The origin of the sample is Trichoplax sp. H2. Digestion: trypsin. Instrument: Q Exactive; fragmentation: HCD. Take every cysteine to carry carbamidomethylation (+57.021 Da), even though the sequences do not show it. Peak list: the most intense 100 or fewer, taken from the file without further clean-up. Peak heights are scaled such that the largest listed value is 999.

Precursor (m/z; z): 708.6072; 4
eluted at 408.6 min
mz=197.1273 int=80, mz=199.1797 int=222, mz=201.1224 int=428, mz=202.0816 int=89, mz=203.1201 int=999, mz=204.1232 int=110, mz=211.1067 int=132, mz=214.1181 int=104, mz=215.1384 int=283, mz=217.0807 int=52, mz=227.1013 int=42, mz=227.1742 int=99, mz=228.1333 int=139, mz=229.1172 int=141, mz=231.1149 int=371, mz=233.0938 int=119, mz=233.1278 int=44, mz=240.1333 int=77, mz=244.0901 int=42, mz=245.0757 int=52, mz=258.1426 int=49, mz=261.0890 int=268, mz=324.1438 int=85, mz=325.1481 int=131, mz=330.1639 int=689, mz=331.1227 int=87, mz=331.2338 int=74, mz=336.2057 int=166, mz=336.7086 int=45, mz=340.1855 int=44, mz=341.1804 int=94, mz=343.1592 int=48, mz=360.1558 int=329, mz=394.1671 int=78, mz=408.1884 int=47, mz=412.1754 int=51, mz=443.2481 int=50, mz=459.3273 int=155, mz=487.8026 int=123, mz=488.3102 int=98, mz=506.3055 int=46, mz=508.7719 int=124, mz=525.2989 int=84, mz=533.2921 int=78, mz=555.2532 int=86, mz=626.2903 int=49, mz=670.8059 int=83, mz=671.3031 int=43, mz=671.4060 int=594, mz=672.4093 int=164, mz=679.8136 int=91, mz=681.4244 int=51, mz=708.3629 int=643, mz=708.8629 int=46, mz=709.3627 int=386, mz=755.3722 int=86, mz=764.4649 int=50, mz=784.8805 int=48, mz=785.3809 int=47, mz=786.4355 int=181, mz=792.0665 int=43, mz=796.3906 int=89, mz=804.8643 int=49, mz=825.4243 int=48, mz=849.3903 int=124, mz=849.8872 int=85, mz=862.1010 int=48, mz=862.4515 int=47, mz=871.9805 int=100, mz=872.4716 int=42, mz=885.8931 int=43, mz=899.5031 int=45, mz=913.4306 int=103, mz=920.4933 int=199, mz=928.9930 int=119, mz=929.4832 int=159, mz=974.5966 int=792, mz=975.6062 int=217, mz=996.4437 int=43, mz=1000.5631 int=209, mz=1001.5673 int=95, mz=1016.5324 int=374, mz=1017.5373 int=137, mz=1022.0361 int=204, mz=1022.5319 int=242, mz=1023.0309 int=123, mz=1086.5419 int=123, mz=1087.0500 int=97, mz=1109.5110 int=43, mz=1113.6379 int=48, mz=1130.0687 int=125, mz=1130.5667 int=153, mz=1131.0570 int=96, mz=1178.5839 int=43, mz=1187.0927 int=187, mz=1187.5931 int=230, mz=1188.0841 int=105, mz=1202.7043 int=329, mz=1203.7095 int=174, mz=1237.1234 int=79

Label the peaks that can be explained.
- 331.2338: y3 +AIK
- 459.3273: y4 +K
- 671.4060: y6 +PD
- 336.2057: y6++
- 786.4355: y7 +D
- 899.5031: y8 +L
- 1000.5631: y9 +T
- 1113.6379: y10 +L
- 928.9930: y16++
- 1022.0361: y17++ +W
- 1086.5419: y18++ +E
- 1130.0687: y19++ +S
- 1187.0927: y20++ +N
- 231.1149: b2 +VM
- 360.1558: b3 +E
- 920.4933: y16-NH3++
- 1178.5839: y20-NH3++
- 555.2532: b5-H2O
- 203.1201: a2
- 325.1481: int(EVN-H2O)
- 331.1227: int(NSE)
- 341.1804: int(PDK)
- 343.1592: int(EVN)
- 525.2989: int(PDKAI)
- 204.1232: a2 iso1
- 336.7086: y6++ iso1
- 672.4093: y6 iso1
- 1001.5673: y9 iso1
- 1022.5319: y17++ iso1
- 1023.0309: y17++ iso2
- 1087.0500: y18++ iso1
- 1130.5667: y19++ iso1
- 1187.5931: y20++ iso1

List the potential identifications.
VMEVNSEWDEIEKELTLDPDKAIK (prob. 99%)
Probable second peptide in the scan: TIDLPLYITLVR, charge 2, m/z 708.93; its peaks: b2 215.1384, b3 330.1639, b4 443.2481, y6 764.4649, y8 974.5966, y10 1202.7043